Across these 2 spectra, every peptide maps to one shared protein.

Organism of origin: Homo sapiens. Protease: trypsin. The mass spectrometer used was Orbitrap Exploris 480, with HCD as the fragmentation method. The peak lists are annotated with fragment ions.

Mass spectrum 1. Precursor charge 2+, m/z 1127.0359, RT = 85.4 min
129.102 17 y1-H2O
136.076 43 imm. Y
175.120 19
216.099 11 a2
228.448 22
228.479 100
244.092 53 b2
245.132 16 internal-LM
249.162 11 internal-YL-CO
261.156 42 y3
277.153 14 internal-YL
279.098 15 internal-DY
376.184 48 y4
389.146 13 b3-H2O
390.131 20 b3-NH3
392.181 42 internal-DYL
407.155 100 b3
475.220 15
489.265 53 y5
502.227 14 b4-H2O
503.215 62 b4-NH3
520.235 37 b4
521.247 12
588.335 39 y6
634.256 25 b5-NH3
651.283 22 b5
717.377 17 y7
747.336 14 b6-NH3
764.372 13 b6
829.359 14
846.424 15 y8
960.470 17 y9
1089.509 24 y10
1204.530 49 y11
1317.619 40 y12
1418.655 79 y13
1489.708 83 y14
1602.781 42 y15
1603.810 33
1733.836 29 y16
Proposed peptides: {"QDYLMLATLDENEEVIDGGK": "99%"}

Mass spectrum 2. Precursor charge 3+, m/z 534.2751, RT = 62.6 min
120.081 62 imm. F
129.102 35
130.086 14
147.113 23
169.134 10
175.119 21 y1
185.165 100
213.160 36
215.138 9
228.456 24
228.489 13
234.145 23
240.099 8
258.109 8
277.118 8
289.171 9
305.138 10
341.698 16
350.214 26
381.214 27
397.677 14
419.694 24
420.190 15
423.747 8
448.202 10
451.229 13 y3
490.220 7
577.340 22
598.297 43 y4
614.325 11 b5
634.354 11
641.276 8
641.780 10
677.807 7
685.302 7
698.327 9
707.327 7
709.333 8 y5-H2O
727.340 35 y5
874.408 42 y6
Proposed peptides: {"KDKQNIFEFFER": "99%"}

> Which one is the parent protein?
CCAAT/enhancer-binding protein zeta (CEBPZ, Q03701).

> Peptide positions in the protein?
QDYLMLATLDENEEVIDGGK (53-72), KDKQNIFEFFER (161-172).

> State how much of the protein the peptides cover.
The peptides cover 32 of the 1054 residues, i.e. 3%.